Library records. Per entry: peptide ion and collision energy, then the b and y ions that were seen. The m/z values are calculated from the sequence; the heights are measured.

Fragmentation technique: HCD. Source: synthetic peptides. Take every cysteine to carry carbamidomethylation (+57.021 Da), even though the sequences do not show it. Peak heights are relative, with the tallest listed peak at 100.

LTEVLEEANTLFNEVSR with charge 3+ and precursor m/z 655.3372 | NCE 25
  175.119 [6.00] [y1]
  215.139 [22.00] [b2]
  262.151 [7.00] [y2]
  344.182 [8.00] [b3]
  361.219 [10.00] [y3]
  376.190 [7.00] [y6++]
  432.732 [4.00] [y7++]
  443.250 [9.00] [b4]
  490.262 [10.00] [y4]
  556.334 [9.00] [b5]
  604.305 [39.99] [y5]
  685.377 [7.00] [b6]
  751.373 [100.00] [y6]
  761.381 [3.00] [y13++]
  814.419 [6.00] [b7]
  864.457 [21.00] [y7]
  885.456 [9.00] [b8]
  965.505 [11.00] [y8]
  999.499 [5.00] [b9]
  1079.548 [4.00] [y9]
  1100.547 [20.00] [b10]

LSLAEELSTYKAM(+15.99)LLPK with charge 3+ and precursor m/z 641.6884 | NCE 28
  147.113 [5.00] [y1]
  201.123 [39.99] [b2]
  244.166 [52.00] [y2]
  314.207 [6.00] [b3]
  357.250 [6.00] [y3]
  385.245 [5.00] [b4]
  470.334 [1.00] [y4]
  540.810 [1.00] [y9++]
  584.326 [10.00] [y10++]
  617.369 [3.00] [y5]
  640.868 [12.00] [y11++]
  643.330 [4.00] [b6]
  688.406 [7.00] [y6]
  705.389 [22.00] [y12++]
  756.414 [1.00] [b7]
  769.910 [56.01] [y13++]
  805.429 [100.00] [y14++]
  816.501 [6.00] [y7]
  861.971 [81.01] [y15++]
  905.487 [77.00] [y16++]
  979.565 [4.00] [y8]
  1080.612 [4.00] [y9]
  1167.644 [9.00] [y10]
  1280.728 [3.00] [y11]
  1566.808 [3.00] [b14]

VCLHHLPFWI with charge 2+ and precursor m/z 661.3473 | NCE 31
  132.102 [12.00] [y1]
  260.106 [11.00] [b2]
  318.181 [31.01] [y2]
  380.700 [9.00] [b6++]
  429.226 [17.00] [b7++]
  502.760 [18.99] [b8++]
  510.249 [16.00] [b4]
  562.302 [13.00] [y4]
  595.800 [13.00] [b9++]
  647.308 [46.00] [b5]
  760.392 [100.00] [b6]
  857.445 [8.00] [b7]
  1004.513 [58.01] [b8]